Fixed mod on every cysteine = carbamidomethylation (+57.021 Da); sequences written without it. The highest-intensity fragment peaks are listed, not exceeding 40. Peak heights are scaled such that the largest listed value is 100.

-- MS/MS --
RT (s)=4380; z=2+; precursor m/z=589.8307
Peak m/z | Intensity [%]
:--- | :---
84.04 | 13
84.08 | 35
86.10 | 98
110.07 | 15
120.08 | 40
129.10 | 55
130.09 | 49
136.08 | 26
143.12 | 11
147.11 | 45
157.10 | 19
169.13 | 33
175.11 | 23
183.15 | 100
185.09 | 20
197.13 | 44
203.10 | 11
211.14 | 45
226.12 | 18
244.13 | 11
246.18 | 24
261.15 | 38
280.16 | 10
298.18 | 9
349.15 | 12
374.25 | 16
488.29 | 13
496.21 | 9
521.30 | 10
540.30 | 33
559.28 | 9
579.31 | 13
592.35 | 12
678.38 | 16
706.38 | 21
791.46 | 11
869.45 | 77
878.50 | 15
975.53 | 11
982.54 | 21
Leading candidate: VPIYNAFINK
ID confidence: 99%
Lower-ranked matches: none in contention
PTMs: none
Elemental formula: C57H87N13O14
Theoretical neutral mass: 1177.6495 Da
Explained intensity: 75%
Bonds covered: 9 of 9
Source protein: U3 small nucleolar RNA-associated protein 5 (UTP5, Q04177)
Organism: Saccharomyces cerevisiae
Precursor neutral mass: 1177.647 Da
Ion assignments: y1 147.11; y2 261.15; y3 374.25; y4 521.30; y5 592.35; y6 706.38; y7 869.45; y8 982.54; y9 2+ 540.30; b2 197.13; y1-H2O 129.10; y1-NH3 130.09; y2-NH3 244.13; a2 169.13; int PI-CO 183.15; int PI 211.14; int YNA 349.15; Imm-K-NH3 84.08; Imm-L/I 86.10; Imm-F 120.08; Imm-Y 136.08

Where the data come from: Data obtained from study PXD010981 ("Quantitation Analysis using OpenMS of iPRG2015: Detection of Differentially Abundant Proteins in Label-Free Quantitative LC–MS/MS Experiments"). Organism: Saccharomyces cerevisiae. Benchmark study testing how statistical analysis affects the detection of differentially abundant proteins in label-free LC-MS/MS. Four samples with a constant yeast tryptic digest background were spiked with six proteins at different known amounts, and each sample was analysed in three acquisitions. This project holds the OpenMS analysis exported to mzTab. Sample conditions: strain: S288c (ATCC 204508); material: tryptic digest of whole cells with spiked-in protein digests; spike-in mixture: sample 1. The enzyme used for digestion was trypsin. Spectra were acquired by HCD fragmentation; the instrument was Q Exactive.